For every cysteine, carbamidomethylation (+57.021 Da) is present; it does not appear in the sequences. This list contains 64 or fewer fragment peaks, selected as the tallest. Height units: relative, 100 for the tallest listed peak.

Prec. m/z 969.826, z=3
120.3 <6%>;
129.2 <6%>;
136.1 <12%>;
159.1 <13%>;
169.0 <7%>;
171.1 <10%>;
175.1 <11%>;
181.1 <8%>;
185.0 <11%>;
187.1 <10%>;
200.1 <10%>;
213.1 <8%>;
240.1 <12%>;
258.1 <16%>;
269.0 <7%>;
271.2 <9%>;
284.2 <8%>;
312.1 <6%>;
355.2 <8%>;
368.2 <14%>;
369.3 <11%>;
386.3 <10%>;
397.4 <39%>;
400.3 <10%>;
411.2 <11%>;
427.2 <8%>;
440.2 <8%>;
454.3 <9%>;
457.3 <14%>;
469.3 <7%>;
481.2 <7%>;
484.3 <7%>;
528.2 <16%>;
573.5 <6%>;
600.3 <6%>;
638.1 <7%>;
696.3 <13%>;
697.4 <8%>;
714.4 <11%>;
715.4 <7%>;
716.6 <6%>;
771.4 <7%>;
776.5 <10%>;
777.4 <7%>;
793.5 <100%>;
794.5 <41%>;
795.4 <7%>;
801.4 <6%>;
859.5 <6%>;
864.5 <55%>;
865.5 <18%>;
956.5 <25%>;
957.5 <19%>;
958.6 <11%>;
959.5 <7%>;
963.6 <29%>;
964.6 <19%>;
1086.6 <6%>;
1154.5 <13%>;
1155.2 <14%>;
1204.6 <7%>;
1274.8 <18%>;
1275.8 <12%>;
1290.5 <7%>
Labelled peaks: 175.1 -> y1 +R, 400.3 -> y4 +AGP, 793.5 -> y8, 397.4 -> y8^2, 864.5 -> y9 +A, 963.6 -> y10 +V, 1274.8 -> y13 +PTL, 638.1 -> y13^2, 187.1 -> b2 +DA, 258.1 -> b3 +A, 386.3 -> b4 +Q, 457.3 -> b5 +A, 714.4 -> b7 +AW, 771.4 -> b8 +G, 1155.2 -> b23^2, 312.1 -> y3-NH3, 776.5 -> y8-NH3, 169.0 -> b2-H2O, 240.1 -> b3-H2O, 368.2 -> b4-H2O, 440.2 -> b5-NH3, 528.2 -> b6 or y5, 696.3 -> y7 or b7-H2O, 159.1 -> imm. W, 794.5 -> y8 isotope, 865.5 -> y9 isotope, 964.6 -> y10 isotope, 1275.8 -> y13 isotope
ID: DAAQAAWGSVLEGFETPTLVAPPAQAGPR (0.99)
Formula: C130H199N35O41
Monoisotopic mass: 2906.4563 Da
Intensity explained: 63%
Bond coverage: 13 of 28
Stretches of unproven order: D1-A2, A6-W7, S9-T16, P17-L19, A24-Q25, A26-P28

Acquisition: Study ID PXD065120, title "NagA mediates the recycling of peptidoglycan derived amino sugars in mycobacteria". Organism: Mycolicibacterium smegmatis. Recorded for this sample: material: whole cells; medium: Middlebrook 7H9; time: mid-exponential phase (OD600 0.8); genotype: wild type. Proteins were proteolysed with trypsin. The data come from Orbitrap Fusion. Expect fragment mass errors of up to 0.5 m/z.